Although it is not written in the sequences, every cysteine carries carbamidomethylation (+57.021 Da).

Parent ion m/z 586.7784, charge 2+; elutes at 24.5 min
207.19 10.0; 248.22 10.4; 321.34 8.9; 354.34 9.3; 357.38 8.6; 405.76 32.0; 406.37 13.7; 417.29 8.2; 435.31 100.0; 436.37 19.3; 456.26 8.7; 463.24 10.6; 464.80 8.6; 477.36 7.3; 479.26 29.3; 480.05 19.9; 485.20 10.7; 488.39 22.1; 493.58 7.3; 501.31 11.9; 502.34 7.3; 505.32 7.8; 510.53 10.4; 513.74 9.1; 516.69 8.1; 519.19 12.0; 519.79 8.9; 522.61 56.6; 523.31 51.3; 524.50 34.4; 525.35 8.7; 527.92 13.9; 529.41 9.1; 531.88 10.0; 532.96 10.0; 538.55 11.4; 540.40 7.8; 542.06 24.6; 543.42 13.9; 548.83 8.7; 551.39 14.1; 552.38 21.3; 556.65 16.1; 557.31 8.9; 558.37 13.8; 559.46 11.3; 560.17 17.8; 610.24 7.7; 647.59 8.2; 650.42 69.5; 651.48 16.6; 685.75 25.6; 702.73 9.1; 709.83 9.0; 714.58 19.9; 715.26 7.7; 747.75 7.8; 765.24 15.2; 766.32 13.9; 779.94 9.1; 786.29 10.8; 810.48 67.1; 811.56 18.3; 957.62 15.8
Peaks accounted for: 435.31 (y3 +PYR); 650.42 (y5 +SK); 810.48 (y6 +C); 405.76 (y6(2+)); 957.62 (y7 +F); 479.26 (y7(2+)); 522.61 (y8(2+) +S); 558.37 (y9(2+) +A); 523.31 (b5); 610.24 (b6 +S); 417.29 (y3-H2O); 505.32 (b5-H2O); 436.37 (y3 isotope); 651.48 (y5 isotope); 811.56 (y6 isotope)
Candidate: GASFCSKPYR (confident)
Modified residues: only the fixed ones
Formula: C51H77N15O15S
Calculated mass: 1171.5444 Da
Precursor mass error: -1.9 ppm
Bonds covered: 7 of 9
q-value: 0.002
Observed mass: 1171.542 Da
Termini: one end was not made by the enzyme
Order not fixed by the main ion series: P8-R10

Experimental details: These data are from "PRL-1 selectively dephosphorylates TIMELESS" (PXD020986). The sample was prepared from Drosophila melanogaster. tagged TIM or PER with kinases, plus PRL-1 or PRL-1 dsRNA. Sample details: strain: S2; material: cells, immunoprecipitated gel band. Proteins were digested with trypsin. How were the spectra acquired? On LTQ Orbitrap Elite, using CID. MS2 resolution: low (0.5 m/z tolerance).